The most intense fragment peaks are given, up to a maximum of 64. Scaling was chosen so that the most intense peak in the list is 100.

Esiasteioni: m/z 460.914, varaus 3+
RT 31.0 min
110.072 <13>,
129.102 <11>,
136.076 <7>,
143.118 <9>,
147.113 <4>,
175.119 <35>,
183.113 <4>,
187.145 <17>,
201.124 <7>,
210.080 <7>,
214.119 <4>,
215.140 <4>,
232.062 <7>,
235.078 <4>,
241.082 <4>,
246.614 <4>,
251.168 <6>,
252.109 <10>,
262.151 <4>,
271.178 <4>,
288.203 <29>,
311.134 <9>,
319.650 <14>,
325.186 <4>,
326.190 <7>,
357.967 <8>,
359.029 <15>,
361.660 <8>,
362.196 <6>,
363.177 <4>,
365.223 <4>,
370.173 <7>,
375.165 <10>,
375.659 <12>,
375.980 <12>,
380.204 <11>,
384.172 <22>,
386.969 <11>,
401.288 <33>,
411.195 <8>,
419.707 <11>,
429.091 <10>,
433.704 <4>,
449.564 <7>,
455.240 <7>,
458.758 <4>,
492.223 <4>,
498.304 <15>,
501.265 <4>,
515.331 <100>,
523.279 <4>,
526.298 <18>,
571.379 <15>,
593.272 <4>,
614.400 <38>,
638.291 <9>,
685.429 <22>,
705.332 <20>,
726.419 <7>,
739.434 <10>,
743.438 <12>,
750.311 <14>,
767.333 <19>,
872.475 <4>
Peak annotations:
  175.119 y1
  288.203 y2
  401.288 y3
  515.331 y4
  614.400 y5
  743.438 y6
  501.265 y8(2+)
  380.204 b3
  638.291 b5
  319.650 b5(2+)
  767.333 b6
  384.172 b6(2+)
  433.704 b7(2+)
  271.178 y2-17
  498.304 y4-17
  726.419 y6-17
  362.196 b3-18
  363.177 b3-17
  492.223 b4-17
  246.614 b4-17(2+)
  311.134 b5-17(2+)
  750.311 b6-17
  375.165 b6-18(2+)
  375.659 b6-17(2+)
  455.240 prec-17(3+)
  214.119 int. VN
  252.109 int. NH
  110.072 immonium H
Candidate: KNHEEEVNLLR (very strong, 99%)
PTMs: none | Formula: C58H97N19O20 | Calculated mass: 1379.7157 Da | Intensity explained: 60% | Stretches of unproven order: K1-H3

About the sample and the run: Origin (species): Homo sapiens. Digested with trypsin. Fragmentation: HCD.